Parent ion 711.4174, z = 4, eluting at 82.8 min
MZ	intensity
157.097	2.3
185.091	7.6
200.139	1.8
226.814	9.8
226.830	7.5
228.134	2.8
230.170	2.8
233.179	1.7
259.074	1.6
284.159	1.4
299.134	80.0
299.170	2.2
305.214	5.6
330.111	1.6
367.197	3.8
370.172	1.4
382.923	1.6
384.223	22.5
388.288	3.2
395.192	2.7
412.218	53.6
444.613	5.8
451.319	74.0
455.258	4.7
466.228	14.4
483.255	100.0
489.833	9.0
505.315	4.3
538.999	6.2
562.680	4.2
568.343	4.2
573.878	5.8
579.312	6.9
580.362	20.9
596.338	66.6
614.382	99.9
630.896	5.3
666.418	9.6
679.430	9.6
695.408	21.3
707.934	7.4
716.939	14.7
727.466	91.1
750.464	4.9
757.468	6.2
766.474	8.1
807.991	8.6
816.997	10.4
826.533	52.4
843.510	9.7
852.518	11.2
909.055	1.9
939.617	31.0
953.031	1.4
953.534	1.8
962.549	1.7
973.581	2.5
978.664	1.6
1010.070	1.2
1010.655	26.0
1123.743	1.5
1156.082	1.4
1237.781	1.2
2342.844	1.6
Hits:
1. [TMTpro]-LK[TMTpro]QPANATVTAIEM[Oxidation]AVEK[TMTpro], probability 0.99
PTMs: a TMTpro tag on the N-terminus, a TMTpro tag on K2, oxidation on M14 and a TMTpro tag on K18 | Calculated monoisotopic mass: 2841.6456 Da | Intensity explained: 23% | Cleavages seen: 14 of 17 | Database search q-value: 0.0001 | Observed mass: 2841.640 Da | Order not fixed by the main ion series: L1-Q3, P4-A5
Assigned peaks: 451.32 = y1, 580.36 = y2, 679.43 = y3, 750.46 = y4, 978.66 = b3, 489.83 = b3^2, 573.88 = b5^2, 630.90 = b6^2, 666.42 = b7^2, 716.94 = b8^2, 766.47 = b9^2, 817.00 = b10^2, 852.52 = b11^2, 909.06 = b12^2, 973.58 = b13^2, 962.55 = y6-64, 707.93 = b8-18^2, 757.47 = b9-18^2, 807.99 = b10-18^2, 843.51 = b11-18^2, 305.21 = cleaved tag

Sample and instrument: Digestion protease: trypsin. Instrument used: Orbitrap Fusion Lumos.